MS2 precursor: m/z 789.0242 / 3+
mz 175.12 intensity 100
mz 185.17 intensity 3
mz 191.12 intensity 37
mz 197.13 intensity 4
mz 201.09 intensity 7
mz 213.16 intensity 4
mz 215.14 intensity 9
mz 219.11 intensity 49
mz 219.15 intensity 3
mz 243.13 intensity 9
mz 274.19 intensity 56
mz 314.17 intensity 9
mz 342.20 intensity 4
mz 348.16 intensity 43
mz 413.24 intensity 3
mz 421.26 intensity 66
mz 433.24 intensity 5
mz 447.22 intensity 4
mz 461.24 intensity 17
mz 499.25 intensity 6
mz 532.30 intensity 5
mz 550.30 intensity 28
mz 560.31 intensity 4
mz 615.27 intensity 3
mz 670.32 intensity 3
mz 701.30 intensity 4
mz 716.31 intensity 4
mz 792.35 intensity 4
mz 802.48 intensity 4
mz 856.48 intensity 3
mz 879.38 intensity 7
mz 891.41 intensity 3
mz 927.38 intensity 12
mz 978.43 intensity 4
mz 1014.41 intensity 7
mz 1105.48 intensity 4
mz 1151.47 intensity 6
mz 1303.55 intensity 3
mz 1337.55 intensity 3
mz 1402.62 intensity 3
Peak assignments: 175.12 (y1), 185.17 (int. LV-28), 191.12 (a2), 201.09 (int. AE), 213.16 (int. LV), 215.14 (int. EL-28), 219.11 (b2), 243.13 (int. EL), 274.19 (y2), 314.17 (int. AEL), 342.20 (int. ELV), 348.16 (b3), 413.24 (int. AELV), 421.26 (y3), 433.24 (a4), 461.24 (b4), 550.30 (y4), 560.31 (b5), 701.30 (y5), 927.38 (y7), 1014.41 (y8), 1151.47 (y9), 1337.55 (y10)
Possible sequences:
1. FAELVYTGFWHSPEC[+47.9847]EFVR [90%]
Modified residues: trioxidation on C15
Elemental formula: C110H149N25O32S
Precursor mass error: -0.6 ppm
Cleavages seen: 13 of 18
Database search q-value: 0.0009
Protein match: Argininosuccinate synthase (ASS1, P14568)
Residues: 317-335
Protein's organism: Bos taurus
Precursor neutral mass: 2364.051 Da
Residues the ladder does not order: F1-A2, Y6-F9, P13-E14

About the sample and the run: Sample from Bos taurus. enzyme=trypsin. What were the spectra measured on? Q Exactive HF.